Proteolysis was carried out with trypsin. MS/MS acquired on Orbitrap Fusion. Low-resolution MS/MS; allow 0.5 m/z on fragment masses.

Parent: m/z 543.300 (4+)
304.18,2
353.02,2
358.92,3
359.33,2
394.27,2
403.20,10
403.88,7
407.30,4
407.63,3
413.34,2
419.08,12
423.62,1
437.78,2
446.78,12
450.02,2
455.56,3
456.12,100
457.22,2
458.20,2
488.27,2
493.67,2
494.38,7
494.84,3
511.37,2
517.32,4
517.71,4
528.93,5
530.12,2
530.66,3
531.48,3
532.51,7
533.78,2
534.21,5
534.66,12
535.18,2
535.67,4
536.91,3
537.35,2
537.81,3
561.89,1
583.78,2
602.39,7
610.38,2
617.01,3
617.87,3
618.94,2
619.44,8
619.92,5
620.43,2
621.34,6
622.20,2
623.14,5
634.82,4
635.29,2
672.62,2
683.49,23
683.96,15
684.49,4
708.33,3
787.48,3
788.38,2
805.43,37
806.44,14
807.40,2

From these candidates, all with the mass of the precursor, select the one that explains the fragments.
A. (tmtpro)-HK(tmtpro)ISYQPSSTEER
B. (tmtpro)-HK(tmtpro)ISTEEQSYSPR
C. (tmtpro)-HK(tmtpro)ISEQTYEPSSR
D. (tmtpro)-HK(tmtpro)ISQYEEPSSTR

(tmtpro)-HK(tmtpro)ISYQPSSTEER, listed as A. Per candidate, the matched b and y ions number 17 for A, 5 for B, 6 for C and 9 for D.

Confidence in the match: high
Peak labels: b6+++ at 456.12, y7 at 805.43, b6++ at 683.49, y7 iso1 at 806.44, y7++ at 403.20, y5 at 621.34, y4 at 534.21, y6 at 708.33, y2 at 304.18, y5 iso1 at 622.20